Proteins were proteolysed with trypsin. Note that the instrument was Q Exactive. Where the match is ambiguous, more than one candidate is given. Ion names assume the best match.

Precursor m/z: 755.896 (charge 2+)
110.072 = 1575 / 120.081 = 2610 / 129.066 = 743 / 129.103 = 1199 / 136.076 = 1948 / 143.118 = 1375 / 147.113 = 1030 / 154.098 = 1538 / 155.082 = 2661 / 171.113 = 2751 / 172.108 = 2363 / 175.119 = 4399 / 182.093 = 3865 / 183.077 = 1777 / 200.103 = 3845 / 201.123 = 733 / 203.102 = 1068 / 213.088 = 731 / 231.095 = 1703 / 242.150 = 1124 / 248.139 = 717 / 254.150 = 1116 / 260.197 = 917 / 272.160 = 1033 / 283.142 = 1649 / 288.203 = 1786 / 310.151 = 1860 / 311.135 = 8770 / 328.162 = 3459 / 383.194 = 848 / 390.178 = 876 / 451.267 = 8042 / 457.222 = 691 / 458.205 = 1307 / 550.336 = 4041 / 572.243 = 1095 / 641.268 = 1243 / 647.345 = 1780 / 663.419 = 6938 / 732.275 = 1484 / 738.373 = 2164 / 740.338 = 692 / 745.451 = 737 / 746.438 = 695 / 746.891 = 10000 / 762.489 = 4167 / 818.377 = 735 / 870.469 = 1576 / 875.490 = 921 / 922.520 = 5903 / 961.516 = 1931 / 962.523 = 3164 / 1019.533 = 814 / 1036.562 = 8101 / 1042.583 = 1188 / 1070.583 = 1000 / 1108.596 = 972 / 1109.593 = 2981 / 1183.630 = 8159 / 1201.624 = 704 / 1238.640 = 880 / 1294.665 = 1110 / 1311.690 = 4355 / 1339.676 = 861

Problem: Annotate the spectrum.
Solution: y1 = 175.119, y2 = 288.203, y3 = 451.267, y4 = 550.336, y5 = 663.419, y6 = 762.489, y7 = 922.520, y8 = 1036.562, y9 = 1183.630, y10 = 1311.690, b2 = 200.103, b3 = 328.162, y8-NH3 = 1019.533, y10-NH3 = 1294.665, b2-H2O = 182.093, b2-NH3 = 183.077, b3-H2O = 310.151, b3-NH3 = 311.135, b4-H2O = 457.222, b4-NH3 = 458.205, b5-NH3 = 572.243, b6-NH3 = 732.275, a2 = 172.108, parent-H2O++ = 746.891, internal QFN = 390.178, imm F = 120.081, imm Y = 136.076

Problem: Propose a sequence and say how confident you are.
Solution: QAQFNC(cam)VLVYIR
Probability: 99%

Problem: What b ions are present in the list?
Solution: b2 and b3.

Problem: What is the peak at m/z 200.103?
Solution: For m/z 200.103, the assignment is b2: the first 2 residues (QA), charge 1+.

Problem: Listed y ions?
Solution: y1, y2, y3, y4, y5, y6, y7, y8, y9 and y10.

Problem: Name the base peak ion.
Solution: Peak m/z 746.891 -> parent-H2O++: the whole peptide after loss of water.